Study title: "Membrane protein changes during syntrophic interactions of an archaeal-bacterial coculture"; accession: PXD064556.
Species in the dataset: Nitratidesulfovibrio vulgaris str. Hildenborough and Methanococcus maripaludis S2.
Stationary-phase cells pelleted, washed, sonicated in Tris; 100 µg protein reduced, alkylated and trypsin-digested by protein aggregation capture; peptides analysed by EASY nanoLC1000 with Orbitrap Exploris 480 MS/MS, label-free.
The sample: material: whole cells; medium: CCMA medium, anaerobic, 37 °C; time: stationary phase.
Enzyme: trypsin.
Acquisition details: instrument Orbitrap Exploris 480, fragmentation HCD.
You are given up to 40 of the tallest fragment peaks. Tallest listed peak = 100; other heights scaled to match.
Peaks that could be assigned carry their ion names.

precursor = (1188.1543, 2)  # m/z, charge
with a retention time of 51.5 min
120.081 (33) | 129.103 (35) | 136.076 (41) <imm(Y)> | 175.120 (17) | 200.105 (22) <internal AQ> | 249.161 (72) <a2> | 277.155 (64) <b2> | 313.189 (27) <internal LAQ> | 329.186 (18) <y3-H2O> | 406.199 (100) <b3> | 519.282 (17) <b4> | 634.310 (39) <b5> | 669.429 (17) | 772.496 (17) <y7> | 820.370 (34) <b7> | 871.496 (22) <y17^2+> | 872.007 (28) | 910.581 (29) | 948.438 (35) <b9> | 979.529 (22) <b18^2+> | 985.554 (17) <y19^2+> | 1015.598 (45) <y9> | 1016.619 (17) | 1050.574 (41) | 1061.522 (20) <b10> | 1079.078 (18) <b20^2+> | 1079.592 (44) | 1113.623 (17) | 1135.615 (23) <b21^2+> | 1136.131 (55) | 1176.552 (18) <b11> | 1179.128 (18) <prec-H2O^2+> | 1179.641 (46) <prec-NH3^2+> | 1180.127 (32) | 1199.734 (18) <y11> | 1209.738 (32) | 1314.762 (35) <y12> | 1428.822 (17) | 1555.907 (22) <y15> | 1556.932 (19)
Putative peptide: YIELDGEGAIDAIKDKLLAQLS
Match probability: 0.90
PTMs: none
Molecular formula: C106H175N25O36
Error: +13.0 ppm
Share of listed intensity explained: 65%
Bonds covered: 13 of 21
Protein: Adenylate kinase (adk, Q72AR0)
Residues: 202-223
Species: Nitratidesulfovibrio vulgaris
Order not fixed by the main ion series: Y1-I2, G6-E7, G8-A9, A12-I13, K14-D15, K16-L18, A19-Q20